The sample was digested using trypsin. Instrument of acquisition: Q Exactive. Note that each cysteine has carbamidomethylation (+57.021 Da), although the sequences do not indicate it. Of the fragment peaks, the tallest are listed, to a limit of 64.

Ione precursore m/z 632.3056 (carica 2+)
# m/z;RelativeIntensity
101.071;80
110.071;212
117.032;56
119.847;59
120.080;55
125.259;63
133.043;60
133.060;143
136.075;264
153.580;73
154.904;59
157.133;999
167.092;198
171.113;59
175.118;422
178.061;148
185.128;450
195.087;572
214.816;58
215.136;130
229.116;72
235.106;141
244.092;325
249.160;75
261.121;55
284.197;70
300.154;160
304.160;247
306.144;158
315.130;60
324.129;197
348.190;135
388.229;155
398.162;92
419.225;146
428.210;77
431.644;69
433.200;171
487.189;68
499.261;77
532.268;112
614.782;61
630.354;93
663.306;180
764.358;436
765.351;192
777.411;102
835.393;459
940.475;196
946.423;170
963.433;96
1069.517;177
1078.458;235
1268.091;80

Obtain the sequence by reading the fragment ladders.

The neutral mass is 1262.597 Da for the 2+ precursor at m/z 632.3056.

Stepping through the y ions from the C-terminus, beginning from water plus a proton (19.018):
y1 175.118: +156.100 = R
y 388.229: +213.111 = a gap consistent with G + R, or N + V
y 630.354: +242.125 = a gap consistent with E + L/I, or K + N
y 940.475: +310.121 = a gap consistent with F + Y
y 1069.517: +129.042 = E
MH+ minus the last y ion: 194.09 = a gap consistent with G + H, or P + P

b ions read from the N-terminal end; the starting point is a proton (1.007):
b2 195.087: +194.080 = a gap consistent with G + H
b3 324.129: +129.042 = E
b4 487.189: +163.060 = Y

Given the precursor mass, the b ion at 487.189 and the y ion at 630.354 break bonds that are 147.07 apart: F

Reading, N- to C-terminus: {194.080}EYF{242.125}{213.111}R (unresolved stretches are given as masses).

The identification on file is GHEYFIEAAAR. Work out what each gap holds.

GH accounts for the 194.080 gap (calc. 194.080).
IE accounts for the 242.125 gap (calc. 242.127).
AAA accounts for the 213.111 gap (calc. 213.111).
Peptide mass: 1262.604 Da (calculated).

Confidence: fairly confident
Explained peaks: 110.07: Imm-H; 120.08: Imm-F; 136.08: Imm-Y; 167.09: a2; 175.12: y1; 195.09: b2; 324.13: b3; 388.23: y4; 487.19: b4; 499.26: y5-H2O; 630.35: y6; 940.48: y8; 1069.52: y9
Probable second peptide in the scan: ALDQATMVEER (2+), giving 185.13: b2; 300.15: b3; 304.16: y2; 428.21: b4; 433.20: y3; 532.27: y4; 663.31: y5; 764.36: y6; 835.39: y7